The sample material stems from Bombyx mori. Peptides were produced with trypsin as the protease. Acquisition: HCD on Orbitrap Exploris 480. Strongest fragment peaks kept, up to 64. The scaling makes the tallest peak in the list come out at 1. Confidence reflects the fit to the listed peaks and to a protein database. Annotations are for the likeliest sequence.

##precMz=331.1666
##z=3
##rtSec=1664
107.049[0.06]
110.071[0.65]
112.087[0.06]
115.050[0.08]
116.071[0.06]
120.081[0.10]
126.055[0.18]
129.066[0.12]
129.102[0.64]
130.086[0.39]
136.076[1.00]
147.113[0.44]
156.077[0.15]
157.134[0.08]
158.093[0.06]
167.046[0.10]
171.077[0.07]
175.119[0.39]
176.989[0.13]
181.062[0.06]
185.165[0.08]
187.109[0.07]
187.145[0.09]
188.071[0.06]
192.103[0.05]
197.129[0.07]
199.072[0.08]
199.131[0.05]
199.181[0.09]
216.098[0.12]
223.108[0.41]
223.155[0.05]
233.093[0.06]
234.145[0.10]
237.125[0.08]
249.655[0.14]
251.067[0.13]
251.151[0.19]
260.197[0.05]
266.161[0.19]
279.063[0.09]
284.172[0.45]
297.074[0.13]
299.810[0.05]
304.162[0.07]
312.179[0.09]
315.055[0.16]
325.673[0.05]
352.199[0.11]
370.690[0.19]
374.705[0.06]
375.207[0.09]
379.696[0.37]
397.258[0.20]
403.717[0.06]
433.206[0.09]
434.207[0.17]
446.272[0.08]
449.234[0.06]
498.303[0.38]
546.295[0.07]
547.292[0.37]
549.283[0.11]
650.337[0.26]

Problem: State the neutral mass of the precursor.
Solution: A neutral mass of 990.478 Da follows from (m/z − 1.00728) × 3.

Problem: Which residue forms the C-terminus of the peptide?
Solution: Residue: lysine (K).

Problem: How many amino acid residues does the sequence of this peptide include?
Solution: 8 residues.

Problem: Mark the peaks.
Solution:
  147.113 y1 +K
  284.172 y2 +H
  397.258 y3 +L
  199.131 y3 2+
  498.303 y4 +T
  249.655 y4 2+
  374.705 y6 2+ +SY
  129.102 y1-H2O
  130.086 y1-NH3
  266.161 y2-H2O
  216.098 a2
  352.199 internal TLH
  110.071 imm. H
  136.076 imm. Y

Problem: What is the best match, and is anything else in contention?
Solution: NESYTLHK [confident]